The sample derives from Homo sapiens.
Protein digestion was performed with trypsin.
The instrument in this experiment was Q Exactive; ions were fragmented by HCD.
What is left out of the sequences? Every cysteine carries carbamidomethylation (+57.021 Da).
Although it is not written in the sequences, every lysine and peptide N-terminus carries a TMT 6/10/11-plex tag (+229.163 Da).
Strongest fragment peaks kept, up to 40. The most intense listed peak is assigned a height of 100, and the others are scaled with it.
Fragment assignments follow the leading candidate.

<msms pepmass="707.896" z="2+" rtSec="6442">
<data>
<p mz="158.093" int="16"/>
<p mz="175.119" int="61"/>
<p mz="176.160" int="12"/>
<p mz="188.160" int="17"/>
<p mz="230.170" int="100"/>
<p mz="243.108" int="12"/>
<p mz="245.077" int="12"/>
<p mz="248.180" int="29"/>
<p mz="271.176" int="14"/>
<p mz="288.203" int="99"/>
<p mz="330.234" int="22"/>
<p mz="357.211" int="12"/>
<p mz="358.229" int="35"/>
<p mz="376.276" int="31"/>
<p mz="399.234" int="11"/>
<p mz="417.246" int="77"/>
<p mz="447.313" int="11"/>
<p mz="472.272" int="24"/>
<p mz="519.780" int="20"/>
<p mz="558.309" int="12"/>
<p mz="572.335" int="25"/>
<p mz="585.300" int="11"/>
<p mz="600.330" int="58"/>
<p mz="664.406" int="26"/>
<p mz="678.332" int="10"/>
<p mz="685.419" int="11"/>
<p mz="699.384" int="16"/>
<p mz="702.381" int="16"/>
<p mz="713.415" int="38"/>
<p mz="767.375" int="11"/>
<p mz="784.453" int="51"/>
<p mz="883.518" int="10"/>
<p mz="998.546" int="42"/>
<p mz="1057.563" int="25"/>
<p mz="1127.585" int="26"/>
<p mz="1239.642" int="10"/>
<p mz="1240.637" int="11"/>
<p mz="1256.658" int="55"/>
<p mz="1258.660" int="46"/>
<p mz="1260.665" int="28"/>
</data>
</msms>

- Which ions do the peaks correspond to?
  175.119 -> y1 | 288.203 -> y2 | 417.246 -> y3 | 702.381 -> y6 | 1057.563 -> y9 | 358.229 -> b1 | 472.272 -> b2 | 600.330 -> b3 | 713.415 -> b4 | 784.453 -> b5 | 883.518 -> b6 | 998.546 -> b7 | 1127.585 -> b8 | 158.093 -> y1-NH3 | 271.176 -> y2-NH3 | 399.234 -> y3-H2O | 330.234 -> a1 | 572.335 -> a3 | 685.419 -> a4 | 699.384 -> p-NH3^2+ | 243.108 -> int(NQ) | 245.077 -> int(DE) | 230.170 -> tag ion

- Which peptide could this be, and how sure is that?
  QNQIAVDEIR [99%]

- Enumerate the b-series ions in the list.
  b1, b2, b3, b4, b5, b6, b7 and b8.

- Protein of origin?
  Myeloperoxidase (MPO, P05164), residues 560 to 569.

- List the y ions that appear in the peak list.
  y1, y2, y3, y6 and y9.

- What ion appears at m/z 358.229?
  You are looking at b1 at m/z 358.229, which corresponds to the first residue (Q), charge 1+.